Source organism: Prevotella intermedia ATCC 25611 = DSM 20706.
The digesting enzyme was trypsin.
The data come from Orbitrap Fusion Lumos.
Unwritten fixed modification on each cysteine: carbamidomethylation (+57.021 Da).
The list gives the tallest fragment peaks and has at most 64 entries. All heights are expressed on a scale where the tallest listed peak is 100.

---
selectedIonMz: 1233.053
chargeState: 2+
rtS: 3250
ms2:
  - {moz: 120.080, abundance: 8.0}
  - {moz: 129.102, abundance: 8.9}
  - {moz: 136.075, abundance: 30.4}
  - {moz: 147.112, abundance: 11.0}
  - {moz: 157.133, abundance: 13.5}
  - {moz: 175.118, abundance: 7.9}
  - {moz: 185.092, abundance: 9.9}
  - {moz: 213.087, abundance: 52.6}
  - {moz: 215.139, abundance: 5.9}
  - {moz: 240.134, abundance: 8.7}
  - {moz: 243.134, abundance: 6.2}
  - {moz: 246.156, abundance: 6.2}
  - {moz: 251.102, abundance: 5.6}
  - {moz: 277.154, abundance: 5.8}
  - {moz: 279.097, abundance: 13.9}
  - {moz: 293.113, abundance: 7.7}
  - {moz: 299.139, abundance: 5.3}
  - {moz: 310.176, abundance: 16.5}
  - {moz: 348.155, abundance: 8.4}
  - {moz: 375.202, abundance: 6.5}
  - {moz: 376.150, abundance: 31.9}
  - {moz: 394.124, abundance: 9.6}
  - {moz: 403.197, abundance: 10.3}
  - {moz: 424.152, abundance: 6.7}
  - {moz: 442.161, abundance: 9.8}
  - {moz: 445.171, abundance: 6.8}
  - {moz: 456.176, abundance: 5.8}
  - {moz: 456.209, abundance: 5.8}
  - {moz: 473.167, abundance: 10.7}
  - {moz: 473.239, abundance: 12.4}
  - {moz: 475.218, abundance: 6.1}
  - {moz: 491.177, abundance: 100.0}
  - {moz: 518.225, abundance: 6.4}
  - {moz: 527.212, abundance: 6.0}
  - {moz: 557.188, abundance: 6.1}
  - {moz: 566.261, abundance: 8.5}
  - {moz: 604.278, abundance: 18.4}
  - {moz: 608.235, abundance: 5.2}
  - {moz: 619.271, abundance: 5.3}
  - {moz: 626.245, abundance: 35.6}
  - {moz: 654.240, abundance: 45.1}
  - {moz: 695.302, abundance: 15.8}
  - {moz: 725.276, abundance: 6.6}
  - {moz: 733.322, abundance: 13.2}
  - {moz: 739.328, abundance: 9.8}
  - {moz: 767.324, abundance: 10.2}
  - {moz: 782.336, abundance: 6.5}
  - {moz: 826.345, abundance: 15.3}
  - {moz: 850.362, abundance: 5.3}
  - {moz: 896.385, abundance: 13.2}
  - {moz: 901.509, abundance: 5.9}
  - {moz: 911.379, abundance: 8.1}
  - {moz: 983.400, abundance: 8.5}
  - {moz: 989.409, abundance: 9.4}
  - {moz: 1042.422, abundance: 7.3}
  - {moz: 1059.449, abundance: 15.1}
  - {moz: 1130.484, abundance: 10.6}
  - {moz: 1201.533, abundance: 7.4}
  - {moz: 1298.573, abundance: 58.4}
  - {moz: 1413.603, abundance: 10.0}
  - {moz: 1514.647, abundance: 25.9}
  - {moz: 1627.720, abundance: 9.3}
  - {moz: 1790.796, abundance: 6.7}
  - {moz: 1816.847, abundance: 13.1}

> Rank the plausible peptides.
AIPDYDYITDPAAYYEMYYK
Probability: 99%

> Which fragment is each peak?
129.10 [y1-H2O], 136.08 [Imm-Y], 147.11 [y1], 157.13 [a2], 240.13 [internal PAA], 310.18 [y2], 376.15 [internal PDY], 394.12 [internal DYD], 403.20 [internal PAAY], 424.15 [internal YEM], 442.16 [internal YDY], 456.18 [internal YYE], 456.21 [y3-NH3], 473.24 [y3], 491.18 [internal PDYD], 527.21 [internal AYYE], 557.19 [internal DYDY], 566.26 [internal PAAYY], 604.28 [y4], 654.24 [internal PDYDY], 695.30 [internal PAAYYE], 733.32 [y5], 767.32 [internal PDYDYI], 896.39 [y6], 1042.42 [y7-NH3], 1059.45 [y7], 1130.48 [y8], 1201.53 [y9], 1298.57 [y10], 1413.60 [y11], 1514.65 [y12], 1627.72 [y13], 1790.80 [y14]

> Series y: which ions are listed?
y1, y2, y3, y4, y5, y6, y7, y8, y9, y10, y11, y12, y13 and y14.

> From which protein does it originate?
TonB-dependent receptor plug domain protein/RagA protein (PIOMA14_I_1589, A0A0S3UKS1), residues 250 to 269 (other genes whose proteins hold it: 12).

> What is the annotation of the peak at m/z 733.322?
The ion at m/z 733.322 is y5, corresponding to the last 5 residues (EMYYK), charge 1+.

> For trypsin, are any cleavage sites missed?
No missed sites.